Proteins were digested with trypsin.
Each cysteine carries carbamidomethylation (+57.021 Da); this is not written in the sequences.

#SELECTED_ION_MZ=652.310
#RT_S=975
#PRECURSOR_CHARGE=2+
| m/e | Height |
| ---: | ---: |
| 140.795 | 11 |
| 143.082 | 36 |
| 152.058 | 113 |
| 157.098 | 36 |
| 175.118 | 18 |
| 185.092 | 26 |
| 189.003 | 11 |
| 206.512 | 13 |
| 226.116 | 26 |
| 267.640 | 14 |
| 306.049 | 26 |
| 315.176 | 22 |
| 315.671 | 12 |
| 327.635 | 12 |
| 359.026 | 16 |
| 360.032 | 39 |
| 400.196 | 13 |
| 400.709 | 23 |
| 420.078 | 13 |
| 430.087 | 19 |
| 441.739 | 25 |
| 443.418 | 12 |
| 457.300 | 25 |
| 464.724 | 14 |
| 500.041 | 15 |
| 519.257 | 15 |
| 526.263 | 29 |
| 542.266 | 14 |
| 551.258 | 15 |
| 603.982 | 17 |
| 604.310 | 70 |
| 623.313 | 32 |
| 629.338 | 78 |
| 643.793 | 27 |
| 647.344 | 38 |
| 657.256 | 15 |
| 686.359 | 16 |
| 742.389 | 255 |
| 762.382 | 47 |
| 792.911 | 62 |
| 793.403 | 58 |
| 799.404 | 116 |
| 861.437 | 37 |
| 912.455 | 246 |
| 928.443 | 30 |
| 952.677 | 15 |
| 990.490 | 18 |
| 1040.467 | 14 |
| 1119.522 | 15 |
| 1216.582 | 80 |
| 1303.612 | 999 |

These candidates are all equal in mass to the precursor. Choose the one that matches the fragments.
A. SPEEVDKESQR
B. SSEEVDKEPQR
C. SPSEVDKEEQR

A, SPEEVDKESQR. Matches among the b and y ions: 9 for A, 2 for B and 4 for C.

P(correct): 0.99
Assignments: a2 (157.098), y1 (175.118), b2 (185.092), y5-H2O^2 (315.176), y4 (519.257), y9-H2O^2 (551.258), y5-H2O (629.338), parent-NH3^2 (643.793), y5 (647.344), y6 (762.382), y7 (861.437), y8 (990.490), y9 (1119.522), y10 (1216.582), parent (1303.612)